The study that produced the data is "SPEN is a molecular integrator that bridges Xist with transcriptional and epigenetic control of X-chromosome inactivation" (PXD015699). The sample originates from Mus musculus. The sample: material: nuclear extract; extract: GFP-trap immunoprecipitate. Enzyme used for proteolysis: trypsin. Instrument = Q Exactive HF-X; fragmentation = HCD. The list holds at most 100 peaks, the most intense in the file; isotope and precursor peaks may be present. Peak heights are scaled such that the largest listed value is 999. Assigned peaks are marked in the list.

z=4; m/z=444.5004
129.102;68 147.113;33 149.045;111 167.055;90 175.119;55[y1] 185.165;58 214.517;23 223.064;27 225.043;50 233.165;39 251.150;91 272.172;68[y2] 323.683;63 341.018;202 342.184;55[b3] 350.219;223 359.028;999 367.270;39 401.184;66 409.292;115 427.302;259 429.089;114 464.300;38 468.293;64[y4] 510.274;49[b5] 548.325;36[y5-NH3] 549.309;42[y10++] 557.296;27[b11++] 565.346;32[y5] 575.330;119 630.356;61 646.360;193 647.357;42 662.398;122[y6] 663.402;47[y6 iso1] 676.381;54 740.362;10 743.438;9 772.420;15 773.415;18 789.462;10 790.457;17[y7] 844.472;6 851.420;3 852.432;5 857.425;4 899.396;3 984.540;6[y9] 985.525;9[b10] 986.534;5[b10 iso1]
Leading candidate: MPLPAPALGHQPPPVPR
Estimated confidence: very strong
Mods: none
Chemical formula: C82H131N23O19S
Calculated mass: 1773.9712 Da
Precursor error: +0.7 ppm
Cleavages seen: 10 of 16
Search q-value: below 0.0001
From protein: YLP motif-containing protein 1 (Ylpm1, Q9R0I7)
Position in protein: 1033-1049
Species: Mus musculus